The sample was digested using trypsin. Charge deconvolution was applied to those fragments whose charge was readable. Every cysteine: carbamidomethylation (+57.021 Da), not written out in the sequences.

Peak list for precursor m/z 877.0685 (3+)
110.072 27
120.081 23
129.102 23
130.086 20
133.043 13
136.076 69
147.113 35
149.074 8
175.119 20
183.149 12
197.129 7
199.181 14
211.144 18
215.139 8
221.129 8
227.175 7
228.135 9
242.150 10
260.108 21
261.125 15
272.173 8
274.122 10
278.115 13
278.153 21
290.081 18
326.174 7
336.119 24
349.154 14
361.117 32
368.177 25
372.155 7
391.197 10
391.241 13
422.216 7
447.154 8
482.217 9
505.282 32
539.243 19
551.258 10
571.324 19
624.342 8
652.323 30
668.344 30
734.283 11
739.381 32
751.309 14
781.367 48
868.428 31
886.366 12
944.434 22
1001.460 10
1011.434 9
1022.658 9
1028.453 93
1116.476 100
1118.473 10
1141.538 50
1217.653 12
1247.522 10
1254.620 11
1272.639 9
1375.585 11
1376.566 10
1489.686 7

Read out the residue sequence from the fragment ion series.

The precursor, m/z 877.0685 with charge state 3+, has neutral mass 2628.184 Da.

y ions: C-terminus first, starting mass water plus a proton (19.018):
y1 147.113: +128.095 = K
y2 278.153: +131.040 = M
y3 391.241: +113.088 = L/I
y4 505.282: +114.041 = N
y5 668.344: +163.062 = Y
y6 739.381: +71.037 = A
y7 868.428: +129.047 = E
y8 1028.453: +160.025 = C(+57.02)
y9 1141.538: +113.085 = L/I
y10 1254.620: +113.082 = L/I
From the end of the y ladder to the whole peptide (MH+): 1374.57 = a gap of unknown composition

b ladder as read from the N-terminus, with a proton (1.007) as the base:
b? 368.177: +367.170 = a gap of unknown composition
b? 482.217: +114.040 = N
b? 539.243: +57.026 = G
b? 652.323: +113.080 = L/I
b? 781.367: +129.044 = E
b? 944.434: +163.067 = Y
b? 1001.460: +57.026 = G
b? 1116.476: +115.016 = D
b? 1247.522: +131.046 = M
b? 1375.585: +128.063 = Q

Putting the steps together: [gap 367.170]NGLEYGDMQLLCEAYNLMK. This is not a full sequence. Each L may be isoleucine.

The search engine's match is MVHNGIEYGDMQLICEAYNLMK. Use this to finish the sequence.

MVH accounts for the 367.170 gap (calc. 367.168).
Whole peptide: calculated 2628.184 Da, measured 2628.184.

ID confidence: very strong
Labelled peaks:
147.113 y1
278.153 y2
391.241 y3
505.282 y4
668.344 y5
739.381 y6
868.428 y7
1028.453 y8
1141.538 y9
1254.620 y10
368.177 b3
482.217 b4
539.243 b5
652.323 b6
781.367 b7
944.434 b8
1001.460 b9
1116.476 b10
1247.522 b11
1375.585 b12
129.102 y1-H2O
130.086 y1-NH3
261.125 y2-NH3
1011.434 y8-NH3
199.181 internal LI-CO
227.175 internal LI
228.135 internal NL
242.150 internal QL
260.108 internal MQ
274.122 internal IC
278.115 internal YN
290.081 internal CE
336.119 internal YGD
361.117 internal CEA
391.197 internal YNL
422.216 internal HNGI
110.072 Imm-H
133.043 Imm-C(cam)
136.076 Imm-Y